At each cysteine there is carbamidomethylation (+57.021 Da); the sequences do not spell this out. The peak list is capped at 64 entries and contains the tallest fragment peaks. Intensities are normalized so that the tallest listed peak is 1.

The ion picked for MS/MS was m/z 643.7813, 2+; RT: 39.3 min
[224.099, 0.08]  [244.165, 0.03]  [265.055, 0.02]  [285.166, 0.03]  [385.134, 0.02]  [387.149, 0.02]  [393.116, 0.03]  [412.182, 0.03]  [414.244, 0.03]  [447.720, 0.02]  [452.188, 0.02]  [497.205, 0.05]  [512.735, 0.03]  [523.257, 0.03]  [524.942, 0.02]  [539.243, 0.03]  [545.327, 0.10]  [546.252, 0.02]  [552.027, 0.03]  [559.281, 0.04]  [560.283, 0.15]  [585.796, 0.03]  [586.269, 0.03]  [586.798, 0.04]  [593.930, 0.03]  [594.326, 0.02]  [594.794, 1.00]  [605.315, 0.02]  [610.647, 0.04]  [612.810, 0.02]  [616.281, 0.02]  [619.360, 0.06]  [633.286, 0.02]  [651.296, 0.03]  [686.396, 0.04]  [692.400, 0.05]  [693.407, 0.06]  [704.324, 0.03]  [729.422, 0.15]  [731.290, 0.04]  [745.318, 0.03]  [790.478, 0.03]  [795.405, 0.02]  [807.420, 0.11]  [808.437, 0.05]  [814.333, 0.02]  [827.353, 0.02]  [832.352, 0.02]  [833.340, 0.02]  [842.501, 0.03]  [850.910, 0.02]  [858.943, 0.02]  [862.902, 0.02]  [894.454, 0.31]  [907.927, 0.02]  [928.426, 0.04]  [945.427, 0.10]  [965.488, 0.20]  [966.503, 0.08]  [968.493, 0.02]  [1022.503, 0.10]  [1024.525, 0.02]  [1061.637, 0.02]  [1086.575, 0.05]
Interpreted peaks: b2 = 285.166, b5 = 616.281, b6 = 745.318, b7 = 832.352, b8 = 945.427, b7-H2O = 814.333, b8-NH3 = 928.426, p-H3PO4^2 = 594.794
What it could be:
* QRMAEESIS(+79.97)R, probable
Mods: phosphorylation on S9 | Monoisotopic mass: 1285.5486 Da | Precursor error: -0.4 ppm | Bond coverage: 5 of 9 | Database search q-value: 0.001 | Protein match: Intron Large complex component GCFC2 (GCFC2, P16383) | Protein positions: 200-209

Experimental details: In terms of species, the sample is from Homo sapiens. The digest was prepared with trypsin. The experiment used autoflex as its mass spectrometer.